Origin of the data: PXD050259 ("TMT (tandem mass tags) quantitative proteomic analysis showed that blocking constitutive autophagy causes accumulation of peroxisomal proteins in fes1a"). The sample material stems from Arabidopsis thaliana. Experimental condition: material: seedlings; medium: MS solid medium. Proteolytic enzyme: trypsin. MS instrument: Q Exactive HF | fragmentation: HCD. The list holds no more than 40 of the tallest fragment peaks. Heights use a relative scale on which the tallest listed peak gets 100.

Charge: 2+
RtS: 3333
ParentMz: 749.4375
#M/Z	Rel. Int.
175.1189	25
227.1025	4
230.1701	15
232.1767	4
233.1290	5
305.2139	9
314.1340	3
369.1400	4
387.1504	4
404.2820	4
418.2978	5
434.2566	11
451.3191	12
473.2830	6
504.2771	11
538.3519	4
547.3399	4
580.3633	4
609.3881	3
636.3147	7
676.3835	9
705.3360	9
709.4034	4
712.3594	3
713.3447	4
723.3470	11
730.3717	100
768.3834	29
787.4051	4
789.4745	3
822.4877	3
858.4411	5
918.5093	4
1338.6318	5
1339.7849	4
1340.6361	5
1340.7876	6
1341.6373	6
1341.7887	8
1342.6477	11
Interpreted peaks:
ion	m/z
y1 +K[TMTpro]	451.3191
y2 +E	580.3633
y3 +E	709.4034
y4 +L	822.4877
b1 +[TMTpro]-E	434.2566
b2 +I	547.3399
b3 +E	676.3835
b4 +L	789.4745
b5 +E	918.5093
tag ion	305.2139
Candidate peptides: {"[TMTpro]-EIELEEK[TMTpro]": "75%", "[TMTpro]-LEELEEK[TMTpro]": "15%"}
More than one peptide fits the precursor and some of the fragments.
Probably mixed in: [TMTpro]-DESSPYAAM[Oxidation]LAAQDVAQR (3+, m/z 748.37): y1 175.1189, y4 473.2830, b3 636.3147, b4 723.3470, y7 787.4051, y8 858.4411